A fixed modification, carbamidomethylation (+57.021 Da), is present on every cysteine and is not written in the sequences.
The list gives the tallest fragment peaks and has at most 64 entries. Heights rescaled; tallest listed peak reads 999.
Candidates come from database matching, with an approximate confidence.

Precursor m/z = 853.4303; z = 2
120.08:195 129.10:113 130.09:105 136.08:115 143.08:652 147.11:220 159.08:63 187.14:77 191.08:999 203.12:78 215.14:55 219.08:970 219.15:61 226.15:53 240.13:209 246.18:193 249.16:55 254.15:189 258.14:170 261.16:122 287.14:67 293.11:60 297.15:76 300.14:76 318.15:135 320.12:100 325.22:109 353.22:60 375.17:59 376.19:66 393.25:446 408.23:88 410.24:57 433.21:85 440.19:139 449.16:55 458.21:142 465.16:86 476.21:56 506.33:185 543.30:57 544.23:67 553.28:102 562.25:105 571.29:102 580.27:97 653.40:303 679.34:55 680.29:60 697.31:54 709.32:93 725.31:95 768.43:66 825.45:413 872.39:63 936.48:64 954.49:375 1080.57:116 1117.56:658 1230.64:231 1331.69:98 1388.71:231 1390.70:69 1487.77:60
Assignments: {"imm(F)": 120.08, "y1-H2O": 129.10, "y1-NH3": 130.09, "imm(Y)": 136.08, "y1": 147.11, "internal-GT": 159.08, "internal-TL-CO": 187.14, "a2": 191.08, "internal-TL": 215.14, "b2": 219.08, "internal-VGT-H2O": 240.13, "y2": 246.18, "internal-VGT": 258.14, "internal-FL": 261.16, "internal-YE": 293.11, "b3-H2O": 300.14, "b3": 318.15, "internal-GDF": 320.12, "b4": 375.17, "internal-DFL": 376.19, "y3": 393.25, "internal-FLF": 408.23, "internal-GDFL": 433.21, "internal-EGDF": 449.16, "b5-H2O": 458.21, "internal-YEGD": 465.16, "b5": 476.21, "y4": 506.33, "b6-H2O": 571.29, "y5": 653.40, "y6": 768.43, "y7": 825.45, "y8-H2O": 936.48, "y8": 954.49, "y9": 1117.56, "y10": 1230.64, "y11": 1331.69, "y12": 1388.71, "y13": 1487.77}
Top candidate: SMVGTLYEGDFLFVK
Match confidence: 99%
PTMs: none; Share of listed intensity explained: 75%; From protein: Signal peptidase I (lepB, A0AAI8MLT8); Protein positions: 39-53; Taxon: Helicobacter cinaedi; Precursor neutral mass: 1704.846 Da

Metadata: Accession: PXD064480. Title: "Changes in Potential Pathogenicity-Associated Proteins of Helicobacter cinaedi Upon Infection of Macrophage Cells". Sample: Helicobacter cinaedi CCUG 18818 = ATCC BAA-847. Conditions of this sample: strain: ATCC BAA-847. The proteins were cleaved with trypsin. Acquisition instrument: Q Exactive HF.